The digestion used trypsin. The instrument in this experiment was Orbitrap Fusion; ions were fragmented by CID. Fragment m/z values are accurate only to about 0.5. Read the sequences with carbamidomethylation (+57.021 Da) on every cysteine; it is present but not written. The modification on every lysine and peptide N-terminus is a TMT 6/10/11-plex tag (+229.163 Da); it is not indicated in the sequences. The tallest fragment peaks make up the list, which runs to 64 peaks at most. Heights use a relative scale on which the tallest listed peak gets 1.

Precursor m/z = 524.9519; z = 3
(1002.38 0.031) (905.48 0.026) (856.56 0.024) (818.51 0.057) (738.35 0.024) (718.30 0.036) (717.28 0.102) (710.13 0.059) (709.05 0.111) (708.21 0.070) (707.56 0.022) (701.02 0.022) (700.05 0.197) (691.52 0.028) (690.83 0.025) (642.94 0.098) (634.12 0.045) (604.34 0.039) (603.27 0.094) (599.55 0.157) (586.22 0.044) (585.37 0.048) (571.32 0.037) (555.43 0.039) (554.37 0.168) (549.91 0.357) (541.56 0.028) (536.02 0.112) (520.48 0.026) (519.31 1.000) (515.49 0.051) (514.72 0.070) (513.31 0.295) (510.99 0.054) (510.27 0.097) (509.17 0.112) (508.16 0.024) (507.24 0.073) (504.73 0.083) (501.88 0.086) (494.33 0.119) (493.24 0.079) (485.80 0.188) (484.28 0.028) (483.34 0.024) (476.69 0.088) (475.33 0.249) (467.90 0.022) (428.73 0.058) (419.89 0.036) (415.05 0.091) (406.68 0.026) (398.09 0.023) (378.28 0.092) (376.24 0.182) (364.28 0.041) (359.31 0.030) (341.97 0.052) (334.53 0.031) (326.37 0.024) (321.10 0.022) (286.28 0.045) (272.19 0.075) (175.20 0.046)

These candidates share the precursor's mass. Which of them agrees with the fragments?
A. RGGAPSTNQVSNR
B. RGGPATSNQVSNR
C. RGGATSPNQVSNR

The answer is A.

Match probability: 99%
Peak labels: 175.20 (y_1) | 376.24 (y_3) | 475.33 (y_4) | 603.27 (y_5) | 717.28 (y_6) | 818.51 (y_7) | 905.48 (y_8) | 1002.38 (y_9) | 501.88 (y_9++) | 571.32 (b_4) | 378.28 (b_6++) | 856.56 (b_7) | 428.73 (b_7++) | 485.80 (b_8++) | 549.91 (b_9++) | 599.55 (b_10++) | 642.94 (b_11++) | 700.05 (b_12++) | 483.34 (b_3-NH3) | 554.37 (b_4-NH3) | 476.69 (b_8-H2O++) | 519.31 (parent-H2O+++) | 555.43 (b_4-NH3 M+1) | 604.34 (y_5 M+1) | 718.30 (y_6 M+1)